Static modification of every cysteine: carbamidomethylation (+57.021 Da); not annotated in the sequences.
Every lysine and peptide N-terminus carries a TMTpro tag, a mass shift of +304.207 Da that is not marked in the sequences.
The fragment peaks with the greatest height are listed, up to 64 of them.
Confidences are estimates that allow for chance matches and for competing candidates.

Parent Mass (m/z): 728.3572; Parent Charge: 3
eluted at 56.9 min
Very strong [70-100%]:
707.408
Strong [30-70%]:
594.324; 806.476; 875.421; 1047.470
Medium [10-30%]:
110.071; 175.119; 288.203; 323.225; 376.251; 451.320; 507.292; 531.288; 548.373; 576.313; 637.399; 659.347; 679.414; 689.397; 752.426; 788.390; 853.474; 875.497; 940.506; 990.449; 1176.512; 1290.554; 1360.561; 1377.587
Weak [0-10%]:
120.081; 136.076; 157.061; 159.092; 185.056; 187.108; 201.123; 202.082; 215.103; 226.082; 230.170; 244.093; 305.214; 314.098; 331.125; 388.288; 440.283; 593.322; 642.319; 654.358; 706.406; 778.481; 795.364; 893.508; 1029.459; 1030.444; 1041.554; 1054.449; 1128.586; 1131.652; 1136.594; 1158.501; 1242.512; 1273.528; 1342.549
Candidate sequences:
  AMSLVSNEGDSEQNEIR 99%
Explained intensity: 75%
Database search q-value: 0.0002
Protein: Inositol 1,4,5-trisphosphate-gated calcium channel ITPR2 (Itpr2, P29995)
Neutral mass: 2182.050 Da
Order taken from the database: N14-E15
Annotation: 175.119 is y1; 187.108 is int VS; 201.123 is int SL; 202.082 is int SN; 226.082 is int NE-H2O; 244.093 is int NE; 288.203 is y2; 305.214 is cleaved tag; 331.125 is int SNE; 376.251 is b1; 507.292 is b2; 531.288 is y4; 576.313 is b3-H2O; 594.324 is b3; 642.319 is y5-NH3; 659.347 is y5; 679.414 is a4; 689.397 is b4-H2O; 707.408 is b4; 778.481 is a5; 788.390 is y6; 806.476 is b5; 875.421 is y7; 875.497 is b6-H2O; 893.508 is b6; 990.449 is y8; 1029.459 is y9-H2O; 1030.444 is y9-NH3; 1047.470 is y9; 1136.594 is b8; 1158.501 is y10-H2O; 1176.512 is y10; 1273.528 is y11-NH3; 1290.554 is y11; 1360.561 is y12-NH3; 1377.587 is y12

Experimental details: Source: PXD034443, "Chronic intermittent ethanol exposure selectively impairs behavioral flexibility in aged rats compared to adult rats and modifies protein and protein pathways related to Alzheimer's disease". The origin of the sample is Rattus norvegicus. Sample details: material: hippocampus; time: young adult (8 weeks old at start); tmt mix: ethanol gavage and water gavage rats; fraction: 17. The enzyme used for digestion was trypsin. These spectra were measured on Q Exactive HF.